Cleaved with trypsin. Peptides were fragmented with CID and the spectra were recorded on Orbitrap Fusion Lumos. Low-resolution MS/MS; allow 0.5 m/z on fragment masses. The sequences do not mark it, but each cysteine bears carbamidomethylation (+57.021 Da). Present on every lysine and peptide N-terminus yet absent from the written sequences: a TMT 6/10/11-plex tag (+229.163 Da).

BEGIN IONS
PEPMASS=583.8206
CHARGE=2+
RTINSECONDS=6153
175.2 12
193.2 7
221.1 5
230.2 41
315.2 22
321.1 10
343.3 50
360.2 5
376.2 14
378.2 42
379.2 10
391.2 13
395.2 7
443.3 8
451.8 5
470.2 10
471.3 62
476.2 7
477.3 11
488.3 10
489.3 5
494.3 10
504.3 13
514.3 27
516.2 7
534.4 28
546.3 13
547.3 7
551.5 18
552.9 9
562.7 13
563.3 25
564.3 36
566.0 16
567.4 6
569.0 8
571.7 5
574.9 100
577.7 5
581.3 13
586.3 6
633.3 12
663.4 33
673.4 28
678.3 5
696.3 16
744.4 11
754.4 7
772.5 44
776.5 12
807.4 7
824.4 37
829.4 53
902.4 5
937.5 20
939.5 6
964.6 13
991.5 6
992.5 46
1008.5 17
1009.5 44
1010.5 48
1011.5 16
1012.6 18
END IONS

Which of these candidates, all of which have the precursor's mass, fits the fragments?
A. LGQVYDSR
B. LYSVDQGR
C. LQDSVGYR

C, which is LQDSVGYR. Ion matches (b and y): 4 for A, 6 for B and 13 for C.

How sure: confident
Annotated peaks:
| m/z | ion |
|---|---|
| 175.2 | y1 +R |
| 395.2 | y3 +GY |
| 494.3 | y4 +V |
| 581.3 | y5 +S |
| 696.3 | y6 +D |
| 824.4 | y7 +Q |
| 343.3 | b1 +L |
| 471.3 | b2 +Q |
| 586.3 | b3 +D |
| 673.4 | b4 +S |
| 772.5 | b5 +V |
| 829.4 | b6 +G |
| 992.5 | b7 +Y |
| 321.1 | y2-NH3 |
| 378.2 | y3-NH3 |
| 476.2 | y4-H2O |
| 477.3 | y4-NH3 |
| 563.3 | y5-H2O |
| 564.3 | y5-NH3 |
| 678.3 | y6-H2O |
| 807.4 | y7-NH3 |
| 754.4 | b5-H2O |
| 315.2 | a1 |
| 443.3 | a2 |
| 744.4 | a5 |
| 574.9 | prec-H2O++ |
| 379.2 | y3-NH3 isotope |